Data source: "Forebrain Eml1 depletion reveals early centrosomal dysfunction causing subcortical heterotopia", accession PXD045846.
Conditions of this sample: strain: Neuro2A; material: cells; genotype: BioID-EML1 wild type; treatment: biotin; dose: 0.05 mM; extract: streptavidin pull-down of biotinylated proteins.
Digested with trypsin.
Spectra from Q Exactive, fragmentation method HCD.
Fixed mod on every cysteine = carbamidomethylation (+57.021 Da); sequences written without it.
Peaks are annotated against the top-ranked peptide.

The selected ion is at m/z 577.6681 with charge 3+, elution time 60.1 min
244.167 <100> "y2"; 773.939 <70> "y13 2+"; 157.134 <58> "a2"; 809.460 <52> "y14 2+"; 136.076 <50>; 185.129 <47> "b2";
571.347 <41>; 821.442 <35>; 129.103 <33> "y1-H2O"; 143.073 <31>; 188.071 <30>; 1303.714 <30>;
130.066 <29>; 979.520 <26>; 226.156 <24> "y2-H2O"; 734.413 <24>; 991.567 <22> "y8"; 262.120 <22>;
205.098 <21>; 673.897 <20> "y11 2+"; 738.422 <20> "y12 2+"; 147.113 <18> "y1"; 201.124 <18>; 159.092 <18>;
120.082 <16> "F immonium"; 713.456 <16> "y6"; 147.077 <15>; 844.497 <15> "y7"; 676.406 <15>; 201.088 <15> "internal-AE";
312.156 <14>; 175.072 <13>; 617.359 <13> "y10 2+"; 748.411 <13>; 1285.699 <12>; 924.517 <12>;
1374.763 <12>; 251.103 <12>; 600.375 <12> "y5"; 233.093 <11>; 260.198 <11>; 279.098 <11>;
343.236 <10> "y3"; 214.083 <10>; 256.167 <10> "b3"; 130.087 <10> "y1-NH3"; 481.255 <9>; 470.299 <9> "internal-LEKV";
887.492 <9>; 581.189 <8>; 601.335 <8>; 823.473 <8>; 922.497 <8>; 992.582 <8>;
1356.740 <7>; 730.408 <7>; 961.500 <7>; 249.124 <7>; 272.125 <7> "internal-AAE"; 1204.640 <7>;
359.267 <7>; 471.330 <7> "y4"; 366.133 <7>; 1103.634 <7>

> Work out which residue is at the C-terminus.
Lysine, K.

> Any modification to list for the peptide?
No reportable modification.

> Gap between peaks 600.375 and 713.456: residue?
The difference is 113.081, which corresponds to leucine or isoleucine (L/I), residue mass 113.084.

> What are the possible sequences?
LAAELNKFMLEKVPK - very high, 99%

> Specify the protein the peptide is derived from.
Propionyl-CoA carboxylase alpha chain, mitochondrial (Pcca, Q91ZA3), residues 638 to 652.

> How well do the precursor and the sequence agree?
Calculated m/z: 577.6673; error: +1.4 ppm.

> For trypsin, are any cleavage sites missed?
2, C-terminal to K7 and K12.

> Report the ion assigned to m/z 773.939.
You are looking at y13 2+ at m/z 773.939, which corresponds to the last 13 residues (AELNKFMLEKVPK), charge 2+.